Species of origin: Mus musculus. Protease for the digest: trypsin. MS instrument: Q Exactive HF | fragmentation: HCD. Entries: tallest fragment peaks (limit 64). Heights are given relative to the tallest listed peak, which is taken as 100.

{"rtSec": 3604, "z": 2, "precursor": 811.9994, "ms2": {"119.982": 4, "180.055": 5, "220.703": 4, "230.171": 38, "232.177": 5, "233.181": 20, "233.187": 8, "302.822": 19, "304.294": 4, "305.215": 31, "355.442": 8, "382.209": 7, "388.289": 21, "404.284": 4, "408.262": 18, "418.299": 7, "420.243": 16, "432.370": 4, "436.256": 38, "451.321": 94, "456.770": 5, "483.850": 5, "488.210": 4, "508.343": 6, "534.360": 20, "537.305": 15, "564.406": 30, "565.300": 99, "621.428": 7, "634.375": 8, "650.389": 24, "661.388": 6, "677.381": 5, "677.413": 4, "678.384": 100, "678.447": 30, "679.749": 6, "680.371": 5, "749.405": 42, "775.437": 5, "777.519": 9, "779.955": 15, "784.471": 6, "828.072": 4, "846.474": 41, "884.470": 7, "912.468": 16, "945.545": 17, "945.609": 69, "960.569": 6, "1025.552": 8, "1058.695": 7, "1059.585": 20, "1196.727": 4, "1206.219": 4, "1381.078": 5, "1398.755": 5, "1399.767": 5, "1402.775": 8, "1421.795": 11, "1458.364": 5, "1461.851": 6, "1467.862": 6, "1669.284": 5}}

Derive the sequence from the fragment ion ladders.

From precursor m/z 811.9994 and charge 2+, the neutral mass comes to 1621.984 Da.

y ions: C-terminus first, starting mass water plus a proton (19.018):
y1 451.321: +432.303 = K(+304.21)
y2 564.406: +113.085 = L/I
y3 678.447: +114.041 = N
y4 777.519: +99.072 = V
y6 945.609: +168.090 = maybe A + P; order not shown
y7 1058.695: +113.086 = L/I
From the final y ion to the whole peptide (MH+): 564.30 = maybe E + M, after taking off the terminal +304.21; order not shown

b series from the N-terminal end, starting value H+ (1.007):
b1 436.256: +435.249 = M with the terminal +304.21
b2 565.300: +129.044 = E
b3 678.384: +113.084 = L/I
b4 775.437: +97.053 = P
b5 846.474: +71.037 = A
b6 945.545: +99.071 = V
b7 1059.585: +114.040 = N
MH+ - H2O - last b ion: 545.40 = maybe K(+304.21) + L/I; order not shown

The assignment is (tmtpro)-MELPAVNLK(tmtpro), and calculation gives its mass as 1621.972 Da. The masses do not tell L from I, so that choice is not read from the ladders.

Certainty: confident, 99%
Assignments: 451.321 (y1); 564.406 (y2); 678.447 (y3); 777.519 (y4); 945.609 (y6); 1058.695 (y7); 436.256 (b1); 565.300 (b2); 678.384 (b3); 775.437 (b4); 846.474 (b5); 945.545 (b6); 1059.585 (b7); 408.262 (a1); 537.305 (a2); 650.389 (a3); 382.209 (internal-PAVN); 305.215 (tag ion)